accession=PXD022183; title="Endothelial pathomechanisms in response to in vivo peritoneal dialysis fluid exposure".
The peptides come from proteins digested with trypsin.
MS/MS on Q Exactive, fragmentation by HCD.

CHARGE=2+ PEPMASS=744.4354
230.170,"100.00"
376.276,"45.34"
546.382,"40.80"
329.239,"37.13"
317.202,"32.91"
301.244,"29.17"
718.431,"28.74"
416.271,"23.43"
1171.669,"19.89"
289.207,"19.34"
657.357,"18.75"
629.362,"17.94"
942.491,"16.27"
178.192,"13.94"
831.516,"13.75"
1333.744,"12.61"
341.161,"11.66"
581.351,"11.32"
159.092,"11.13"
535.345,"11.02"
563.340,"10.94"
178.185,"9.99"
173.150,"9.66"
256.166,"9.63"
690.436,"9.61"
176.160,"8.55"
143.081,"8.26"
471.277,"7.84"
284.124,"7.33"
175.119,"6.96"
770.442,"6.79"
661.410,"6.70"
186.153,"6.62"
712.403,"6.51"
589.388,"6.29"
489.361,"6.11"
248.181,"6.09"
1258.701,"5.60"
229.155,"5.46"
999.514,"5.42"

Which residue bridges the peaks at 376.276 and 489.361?
The gap equals 113.085 and corresponds to leucine or isoleucine (L/I), which has a residue mass of 113.084.

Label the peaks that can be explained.
230.170: tag ion; 376.276: y1; 546.382: y3; 317.202: b1; 718.431: y5; 1171.669: y9; 289.207: a1; 657.357: b4; 629.362: a4; 942.491: b7; 831.516: y6; 341.161: int(PGW); 159.092: imm W; 471.277: b3; 770.442: b5; 661.410: y4; 489.361: y2; 999.514: b8

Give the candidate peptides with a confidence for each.
(+229.16)-SPGWIGDGIK(+229.16)
ID confidence: 99%
Alternatives: nothing close

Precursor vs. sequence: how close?
Theoretical m/z 744.4348; mass error +0.9 ppm.

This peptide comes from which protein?
Fibrillin-1 (FBN1, P35555), residues 1351 to 1360.

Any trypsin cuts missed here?
Count: 0.

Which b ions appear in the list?
b1, b3, b4, b5, b7 and b8.